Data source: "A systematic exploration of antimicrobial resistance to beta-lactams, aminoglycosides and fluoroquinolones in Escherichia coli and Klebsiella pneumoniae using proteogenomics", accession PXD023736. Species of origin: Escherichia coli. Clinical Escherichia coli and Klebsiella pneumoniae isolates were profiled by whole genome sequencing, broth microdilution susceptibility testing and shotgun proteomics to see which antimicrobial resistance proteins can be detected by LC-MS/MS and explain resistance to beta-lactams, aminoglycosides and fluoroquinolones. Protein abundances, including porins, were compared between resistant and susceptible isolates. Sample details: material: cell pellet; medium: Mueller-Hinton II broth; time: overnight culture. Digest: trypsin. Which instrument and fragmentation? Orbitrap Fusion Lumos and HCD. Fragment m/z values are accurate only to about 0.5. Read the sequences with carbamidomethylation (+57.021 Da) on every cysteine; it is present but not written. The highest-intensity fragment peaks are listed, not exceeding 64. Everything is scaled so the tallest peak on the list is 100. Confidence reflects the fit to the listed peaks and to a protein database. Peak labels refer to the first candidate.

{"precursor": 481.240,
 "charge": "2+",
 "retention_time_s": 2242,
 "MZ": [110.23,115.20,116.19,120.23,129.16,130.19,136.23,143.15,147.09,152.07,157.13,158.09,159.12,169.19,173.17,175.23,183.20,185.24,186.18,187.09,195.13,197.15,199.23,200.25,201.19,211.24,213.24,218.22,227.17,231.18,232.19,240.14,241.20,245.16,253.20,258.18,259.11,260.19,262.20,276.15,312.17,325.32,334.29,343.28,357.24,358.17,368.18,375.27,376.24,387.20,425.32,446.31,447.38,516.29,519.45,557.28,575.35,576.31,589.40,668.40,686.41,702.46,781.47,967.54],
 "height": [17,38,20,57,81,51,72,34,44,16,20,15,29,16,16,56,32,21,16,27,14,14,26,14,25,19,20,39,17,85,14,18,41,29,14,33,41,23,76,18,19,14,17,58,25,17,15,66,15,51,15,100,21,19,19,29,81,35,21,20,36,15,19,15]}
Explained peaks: 175.23 (y(1)), 262.20 (y(2)), 375.27 (y(3)), 446.31 (y(4)), 575.35 (y(5)), 259.11 (b(2)), 387.20 (b(3)), 516.29 (b(4)), 157.13 (y(1)-H2O), 245.16 (y(2)-NH3), 357.24 (y(3)-H2O), 241.20 (b(2)-H2O), 231.18 (a(2)), 120.23 (imm F), 376.24 (y(3) isotope), 447.38 (y(4) isotope), 576.31 (y(5) isotope)
Ranking:
1) (-17.03)-QFQEALSR - very high, 99%
Modifications: cyclisation to pyroglutamate on the N-terminus; Molecular formula: C42H64N12O14; Calculated mass: 960.4665 Da; Explained intensity: 41%; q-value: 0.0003; Organism: Escherichia coli